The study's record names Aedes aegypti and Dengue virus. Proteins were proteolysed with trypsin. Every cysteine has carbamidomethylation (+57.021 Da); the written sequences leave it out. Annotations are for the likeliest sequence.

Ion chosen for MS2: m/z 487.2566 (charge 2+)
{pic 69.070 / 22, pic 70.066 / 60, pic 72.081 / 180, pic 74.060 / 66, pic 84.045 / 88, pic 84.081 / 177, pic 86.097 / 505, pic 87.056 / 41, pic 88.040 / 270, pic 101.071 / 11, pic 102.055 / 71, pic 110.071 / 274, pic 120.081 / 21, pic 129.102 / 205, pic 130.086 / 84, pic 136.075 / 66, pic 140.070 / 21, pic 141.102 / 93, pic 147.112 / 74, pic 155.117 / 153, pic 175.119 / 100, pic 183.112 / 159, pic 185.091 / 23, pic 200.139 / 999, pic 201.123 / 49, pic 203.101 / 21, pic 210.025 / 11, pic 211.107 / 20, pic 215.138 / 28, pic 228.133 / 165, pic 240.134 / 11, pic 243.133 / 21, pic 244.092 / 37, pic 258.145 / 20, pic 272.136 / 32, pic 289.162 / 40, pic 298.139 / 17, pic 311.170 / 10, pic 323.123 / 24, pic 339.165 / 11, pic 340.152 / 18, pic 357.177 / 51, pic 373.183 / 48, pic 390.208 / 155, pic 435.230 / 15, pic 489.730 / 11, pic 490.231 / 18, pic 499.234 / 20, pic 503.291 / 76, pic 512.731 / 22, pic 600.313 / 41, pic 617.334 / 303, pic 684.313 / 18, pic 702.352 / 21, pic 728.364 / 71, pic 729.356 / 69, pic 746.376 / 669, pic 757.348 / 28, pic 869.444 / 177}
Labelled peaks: immonium T (74.060) | immonium E-H2O (84.045) | immonium L/I (86.097) | a1 (87.056) | immonium E (102.055) | y1 (175.119) | a2 (200.139) | b2-NH3 (211.107) | IT internal (215.138) | b2 (228.133) | IE internal (243.133) | EN internal (244.092) | y2-NH3 (272.136) | y2 (289.162) | b3-H2O (339.165) | b3-NH3 (340.152) | b3 (357.177) | y3-NH3 (373.183) | y3 (390.208) | y4 (503.291) | y5-NH3 (600.313) | y5 (617.334) | y6-H2O (728.364) | y6-NH3 (729.356) | y6 (746.376)
Interpretation: NIENITNR
Confidence: 99%
Formula: C39H68N14O15 | Theoretical neutral mass: 972.4989 Da | Backbone bonds with an ion: 6 of 7 | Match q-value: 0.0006 | Protein: Vesicle-associated membrane protein 7 (5564010, A0A6I8TPW9) | Species: Aedes aegypti | Neutral mass: 972.499 Da | Order taken from the database: N1-I2